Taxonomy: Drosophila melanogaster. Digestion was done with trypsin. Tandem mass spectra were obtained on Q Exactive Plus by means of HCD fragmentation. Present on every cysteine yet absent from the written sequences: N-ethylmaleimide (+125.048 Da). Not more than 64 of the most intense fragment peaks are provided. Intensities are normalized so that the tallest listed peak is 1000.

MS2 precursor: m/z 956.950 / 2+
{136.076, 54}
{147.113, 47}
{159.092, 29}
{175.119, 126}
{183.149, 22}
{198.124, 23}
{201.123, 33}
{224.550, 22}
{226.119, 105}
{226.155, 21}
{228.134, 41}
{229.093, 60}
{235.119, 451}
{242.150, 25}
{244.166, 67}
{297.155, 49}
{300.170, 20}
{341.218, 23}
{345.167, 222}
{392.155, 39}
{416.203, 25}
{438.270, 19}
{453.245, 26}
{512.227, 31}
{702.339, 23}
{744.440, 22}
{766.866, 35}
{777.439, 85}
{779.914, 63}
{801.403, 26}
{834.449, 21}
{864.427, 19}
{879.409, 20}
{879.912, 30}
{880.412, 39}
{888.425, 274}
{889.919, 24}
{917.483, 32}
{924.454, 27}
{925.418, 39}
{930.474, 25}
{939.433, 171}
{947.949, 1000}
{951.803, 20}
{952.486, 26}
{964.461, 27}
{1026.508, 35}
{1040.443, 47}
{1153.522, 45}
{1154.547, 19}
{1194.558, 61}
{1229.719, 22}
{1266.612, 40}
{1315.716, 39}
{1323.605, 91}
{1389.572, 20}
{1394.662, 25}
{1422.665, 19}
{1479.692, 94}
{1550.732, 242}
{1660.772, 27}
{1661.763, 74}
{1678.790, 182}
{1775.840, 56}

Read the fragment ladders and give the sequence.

Charge 2+ and m/z 956.950 put the neutral mass of the precursor at 1911.885 Da.

Beginning at water plus a proton (19.018), read the y ions from the C-terminus:
y1 175.119: +156.101 = R
y ion 702.339: +527.220 = an open gap
y ion 801.403: +99.064 = V
y ion 1194.558: +393.155 = an open gap
y ion 1323.605: +129.047 = E
y ion 1422.665: +99.060 = V
y ion 1479.692: +57.027 = G
y ion 1550.732: +71.040 = A
y ion 1678.790: +128.058 = Q
y ion 1775.840: +97.050 = P
Remainder from the last y ion to MH+: 137.05 = H

Putting the steps together: HPQAGVE{393.155}V{527.220}R. This is not a full sequence.

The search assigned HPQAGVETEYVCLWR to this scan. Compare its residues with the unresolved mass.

- TEY: calculated 393.154, observed 393.155
- C[+125.0477]LW: calculated 527.220, observed 527.220
Calculated mass 1911.894 Da; observed 1911.885 Da.

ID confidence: 99%
Assignments:
- Imm-Y, 136.08
- Imm-W, 159.09
- y1, 175.12
- internal PQ-28, 198.12
- internal PQ, 226.12
- internal AGV, 228.13
- b2, 235.12
- internal PQA, 297.16
- internal LW, 300.17
- b3-18, 345.17
- b4-18, 416.20
- internal PQAGV, 453.25
- y4, 702.34
- y12-18^2, 766.87
- y5, 801.40
- y14-17^2, 879.91
- y14-17^2 13C, 880.41
- y14^2, 888.43
- parent-18^2, 947.95
- y8, 1194.56
- y9, 1323.61
- y10, 1422.67
- y11, 1479.69
- y12, 1550.73
- y13-18, 1660.77
- y13-17, 1661.76
- y13, 1678.79
- y14, 1775.84